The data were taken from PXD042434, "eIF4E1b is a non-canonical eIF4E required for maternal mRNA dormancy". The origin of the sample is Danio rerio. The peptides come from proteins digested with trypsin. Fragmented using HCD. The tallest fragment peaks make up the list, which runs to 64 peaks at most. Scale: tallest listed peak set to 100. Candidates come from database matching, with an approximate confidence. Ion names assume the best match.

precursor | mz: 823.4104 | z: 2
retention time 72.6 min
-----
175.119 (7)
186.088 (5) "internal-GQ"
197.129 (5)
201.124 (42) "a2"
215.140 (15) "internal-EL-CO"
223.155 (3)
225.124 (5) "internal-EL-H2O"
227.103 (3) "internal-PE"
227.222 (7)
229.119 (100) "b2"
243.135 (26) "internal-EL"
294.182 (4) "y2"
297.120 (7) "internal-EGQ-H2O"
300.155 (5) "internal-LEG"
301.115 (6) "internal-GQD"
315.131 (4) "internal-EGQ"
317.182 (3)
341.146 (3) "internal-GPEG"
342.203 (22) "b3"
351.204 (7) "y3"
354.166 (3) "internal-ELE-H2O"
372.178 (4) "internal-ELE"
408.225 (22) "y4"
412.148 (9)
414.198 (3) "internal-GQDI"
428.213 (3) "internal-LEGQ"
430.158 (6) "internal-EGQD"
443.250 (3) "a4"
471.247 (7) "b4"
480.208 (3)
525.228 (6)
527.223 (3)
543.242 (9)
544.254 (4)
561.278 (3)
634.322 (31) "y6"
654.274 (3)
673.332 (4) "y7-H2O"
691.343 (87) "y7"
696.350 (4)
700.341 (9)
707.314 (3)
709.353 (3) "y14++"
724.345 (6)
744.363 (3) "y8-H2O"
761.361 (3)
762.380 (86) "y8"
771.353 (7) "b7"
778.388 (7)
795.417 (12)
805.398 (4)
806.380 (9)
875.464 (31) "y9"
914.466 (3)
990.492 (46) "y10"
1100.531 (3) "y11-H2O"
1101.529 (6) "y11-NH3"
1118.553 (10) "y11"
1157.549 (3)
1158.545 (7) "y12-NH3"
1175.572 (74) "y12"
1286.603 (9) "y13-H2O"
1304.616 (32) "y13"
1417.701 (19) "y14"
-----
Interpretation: VELEGQDIAGPEGGFK
Certainty: 0.99
Alternatives: -
Molecular formula: C72H112N18O26
Error: +4.1 ppm
Matched intensity: 85%
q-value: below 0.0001
From protein: AHNAK nucleoprotein (ahnak, F1QZ50)
Species: Danio rerio
Residues the ladder does not order: V1-E2, P11-E12, F15-K16